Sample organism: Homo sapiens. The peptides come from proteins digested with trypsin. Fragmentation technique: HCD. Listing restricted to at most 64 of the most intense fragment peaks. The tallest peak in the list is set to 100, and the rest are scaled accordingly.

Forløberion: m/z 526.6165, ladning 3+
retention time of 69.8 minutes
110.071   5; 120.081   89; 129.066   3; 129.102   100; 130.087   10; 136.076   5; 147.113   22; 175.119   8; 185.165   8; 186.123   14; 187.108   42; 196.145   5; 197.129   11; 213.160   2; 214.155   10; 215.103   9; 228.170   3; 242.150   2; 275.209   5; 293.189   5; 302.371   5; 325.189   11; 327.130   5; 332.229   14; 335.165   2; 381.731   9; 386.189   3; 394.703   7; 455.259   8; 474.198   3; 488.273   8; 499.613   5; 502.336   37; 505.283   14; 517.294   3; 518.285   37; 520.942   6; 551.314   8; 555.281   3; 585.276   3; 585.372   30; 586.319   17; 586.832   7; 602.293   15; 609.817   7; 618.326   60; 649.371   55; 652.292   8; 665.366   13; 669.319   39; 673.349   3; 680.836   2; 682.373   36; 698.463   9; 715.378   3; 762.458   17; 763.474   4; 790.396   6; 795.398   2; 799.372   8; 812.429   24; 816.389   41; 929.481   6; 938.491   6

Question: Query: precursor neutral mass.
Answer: The neutral mass is 1576.828 Da, from (m/z − 1.00728) × 3.

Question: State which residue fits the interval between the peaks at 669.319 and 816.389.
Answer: For a gap of 147.070, the match is phenylalanine (F), with residue mass 147.068.

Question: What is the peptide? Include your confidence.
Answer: DVKPDNFLM(ox)GLGKK [firm, 99%]

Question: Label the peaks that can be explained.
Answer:
immonium F	120.081
y1-H2O	129.102
y1-NH3	130.087
y1	147.113
GK internal	186.123
a2	187.108
b2	215.103
VK internal	228.170
y2	275.209
y6-CH4SO^2	293.189
y6^2	325.189
PDN internal	327.130
y3	332.229
b6^2	335.165
y7^2	381.731
y8^2	455.259
PDNF internal	474.198
y13^3	488.273
y5	502.336
precursor-CH4SO^3	505.283
precursor-NH3^3	520.942
b5	555.281
y6-CH4SO	585.372
y11-NH3^2	609.817
y11^2	618.326
y6	649.371
b6-NH3	652.292
b6	669.319
y12^2	682.373
y7	762.458
b7-NH3	799.372
b7	816.389
b8	929.481